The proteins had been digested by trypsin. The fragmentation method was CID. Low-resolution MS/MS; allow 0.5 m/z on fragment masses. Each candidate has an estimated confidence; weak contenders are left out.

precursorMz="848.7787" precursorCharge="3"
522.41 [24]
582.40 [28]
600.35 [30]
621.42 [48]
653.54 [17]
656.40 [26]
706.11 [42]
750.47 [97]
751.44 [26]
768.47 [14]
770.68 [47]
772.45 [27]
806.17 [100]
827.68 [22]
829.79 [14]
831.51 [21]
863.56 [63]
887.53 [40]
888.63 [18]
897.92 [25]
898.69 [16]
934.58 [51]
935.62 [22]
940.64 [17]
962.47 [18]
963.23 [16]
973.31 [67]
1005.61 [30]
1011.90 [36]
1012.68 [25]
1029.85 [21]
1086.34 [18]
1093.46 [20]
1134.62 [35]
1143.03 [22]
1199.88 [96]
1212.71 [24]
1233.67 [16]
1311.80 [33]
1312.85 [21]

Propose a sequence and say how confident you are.
TGLNTIATDPDLVVEAALEVM(+15.99)DIK (very high, 99%)

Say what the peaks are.
522.41 y4, 621.42 y5 +V, 750.47 y6 +E, 863.56 y7 +L, 934.58 y8 +A, 1005.61 y9 +A, 1134.62 y10 +E, 1233.67 y11 +V, 829.79 y15^2+, 973.31 y18^2+ +ATD, 1029.85 y19^2+ +I, 600.35 b6, 887.53 b9 +ATD, 1212.71 b12 +PDL, 1311.80 b13 +V, 656.40 b13^2+, 706.11 b14^2+ +V, 770.68 b15^2+ +E, 806.17 b16^2+ +A, 897.92 b18^2+ +AL, 962.47 b19^2+ +E, 1011.90 b20^2+ +V, 1143.03 b22^2+ +M(+15.99)D, 1199.88 b23^2+ +I, 582.40 b6-18, 653.54 b7-18, 751.44 y6 13C, 888.63 b9 13C, 935.62 y8 13C, 1312.85 b13 13C